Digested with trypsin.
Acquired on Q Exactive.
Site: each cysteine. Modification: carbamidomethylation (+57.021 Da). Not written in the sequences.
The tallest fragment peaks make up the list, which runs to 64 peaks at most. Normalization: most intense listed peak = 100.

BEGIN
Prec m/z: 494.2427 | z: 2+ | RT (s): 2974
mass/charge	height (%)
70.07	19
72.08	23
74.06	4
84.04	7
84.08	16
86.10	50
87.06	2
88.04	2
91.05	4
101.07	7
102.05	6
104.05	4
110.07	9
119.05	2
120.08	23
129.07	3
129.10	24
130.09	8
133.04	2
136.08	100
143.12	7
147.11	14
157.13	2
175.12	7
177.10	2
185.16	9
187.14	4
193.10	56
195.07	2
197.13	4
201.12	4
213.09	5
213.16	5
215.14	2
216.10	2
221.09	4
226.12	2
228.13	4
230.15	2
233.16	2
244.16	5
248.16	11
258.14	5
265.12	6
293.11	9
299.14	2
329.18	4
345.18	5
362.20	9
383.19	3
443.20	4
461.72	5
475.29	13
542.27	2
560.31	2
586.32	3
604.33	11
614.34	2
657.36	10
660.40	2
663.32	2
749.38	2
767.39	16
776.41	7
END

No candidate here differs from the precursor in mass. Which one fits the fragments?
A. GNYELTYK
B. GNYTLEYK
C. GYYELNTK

Option C.

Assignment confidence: very strong
Peak annotations: 74.06 (imm(T)) | 84.04 (imm(E-18)) | 84.08 (imm(K-17)) | 86.10 (imm(L/I)) | 87.06 (imm(N)) | 102.05 (imm(E)) | 129.10 (y(1)-18) | 130.09 (y(1)-17) | 136.08 (imm(Y)) | 147.11 (y(1)) | 193.10 (a(2)) | 216.10 (int(NT)) | 221.09 (b(2)) | 228.13 (int(LN)) | 230.15 (y(2)-18) | 248.16 (y(2)) | 265.12 (int(YE-28)) | 293.11 (int(YE)) | 329.18 (int(LNT)) | 345.18 (y(3)-17) | 362.20 (y(3)) | 475.29 (y(4)) | 586.32 (y(5)-18) | 604.33 (y(5)) | 749.38 (y(6)-18) | 767.39 (y(6))